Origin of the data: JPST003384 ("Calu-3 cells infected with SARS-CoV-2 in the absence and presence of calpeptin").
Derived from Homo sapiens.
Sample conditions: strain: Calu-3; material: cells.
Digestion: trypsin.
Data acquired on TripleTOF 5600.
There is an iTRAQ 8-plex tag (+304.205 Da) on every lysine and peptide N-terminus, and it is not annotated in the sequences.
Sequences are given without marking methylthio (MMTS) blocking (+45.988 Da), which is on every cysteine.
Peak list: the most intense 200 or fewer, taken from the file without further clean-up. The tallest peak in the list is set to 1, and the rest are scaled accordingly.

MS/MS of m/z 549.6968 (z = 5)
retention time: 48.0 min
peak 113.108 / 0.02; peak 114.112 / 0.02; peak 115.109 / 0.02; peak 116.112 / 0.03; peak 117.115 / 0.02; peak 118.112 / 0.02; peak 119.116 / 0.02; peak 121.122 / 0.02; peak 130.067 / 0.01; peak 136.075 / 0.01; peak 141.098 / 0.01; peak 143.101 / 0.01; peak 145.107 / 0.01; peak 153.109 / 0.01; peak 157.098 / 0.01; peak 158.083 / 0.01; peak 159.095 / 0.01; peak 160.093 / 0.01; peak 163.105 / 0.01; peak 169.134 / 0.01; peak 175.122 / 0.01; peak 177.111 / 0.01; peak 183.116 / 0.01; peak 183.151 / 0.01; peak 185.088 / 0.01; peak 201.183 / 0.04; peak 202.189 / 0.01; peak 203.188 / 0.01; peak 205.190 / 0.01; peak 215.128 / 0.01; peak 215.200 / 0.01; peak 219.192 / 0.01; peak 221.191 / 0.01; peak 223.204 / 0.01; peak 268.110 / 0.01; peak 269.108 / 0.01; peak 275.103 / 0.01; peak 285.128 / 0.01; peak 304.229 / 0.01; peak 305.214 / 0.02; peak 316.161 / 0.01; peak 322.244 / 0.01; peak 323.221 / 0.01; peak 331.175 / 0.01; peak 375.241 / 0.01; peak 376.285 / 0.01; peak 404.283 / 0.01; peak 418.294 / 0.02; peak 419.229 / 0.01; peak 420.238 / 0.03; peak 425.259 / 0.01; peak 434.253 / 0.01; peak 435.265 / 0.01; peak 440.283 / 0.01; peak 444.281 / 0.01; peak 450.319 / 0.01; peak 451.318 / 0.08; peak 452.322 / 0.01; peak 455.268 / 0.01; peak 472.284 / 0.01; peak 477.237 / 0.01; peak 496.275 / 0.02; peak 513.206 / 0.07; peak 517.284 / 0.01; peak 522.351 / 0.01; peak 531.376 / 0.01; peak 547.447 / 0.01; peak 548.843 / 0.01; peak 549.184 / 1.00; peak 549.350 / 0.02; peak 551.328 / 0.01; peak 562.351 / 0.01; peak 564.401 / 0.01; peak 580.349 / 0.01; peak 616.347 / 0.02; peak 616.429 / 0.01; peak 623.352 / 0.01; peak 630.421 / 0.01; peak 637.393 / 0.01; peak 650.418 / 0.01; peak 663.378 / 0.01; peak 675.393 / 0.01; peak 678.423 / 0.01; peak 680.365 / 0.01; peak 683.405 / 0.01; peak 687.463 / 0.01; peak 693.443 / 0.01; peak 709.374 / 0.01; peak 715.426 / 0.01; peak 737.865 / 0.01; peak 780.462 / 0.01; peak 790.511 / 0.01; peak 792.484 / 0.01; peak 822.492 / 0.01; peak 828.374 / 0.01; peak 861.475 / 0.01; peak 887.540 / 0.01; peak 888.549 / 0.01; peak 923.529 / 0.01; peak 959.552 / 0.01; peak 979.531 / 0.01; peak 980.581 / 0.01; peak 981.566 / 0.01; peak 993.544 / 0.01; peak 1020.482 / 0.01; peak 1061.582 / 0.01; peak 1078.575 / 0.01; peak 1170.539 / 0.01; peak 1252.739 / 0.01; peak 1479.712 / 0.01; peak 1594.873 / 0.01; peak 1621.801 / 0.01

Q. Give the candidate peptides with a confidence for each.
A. IVDRIDNDGDGFVTTEELK
Chance of being right: 99%
Alternatives: none

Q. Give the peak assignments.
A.
  113.108 reporter
  114.112 reporter
  115.109 reporter
  116.112 reporter
  117.115 reporter
  118.112 reporter
  119.116 reporter
  121.122 reporter
  305.214 intact tag
  418.294 b1+
  451.318 y1+
  452.322 y1+ iso1
  564.401 y2+
  623.352 b8++
  693.443 y3+
  709.374 b10++
  737.865 b11++
  822.492 y4+
  923.529 y5+
  1621.801 b12+

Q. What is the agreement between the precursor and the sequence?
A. Calculated m/z 549.6971 implies an error of -0.5 ppm.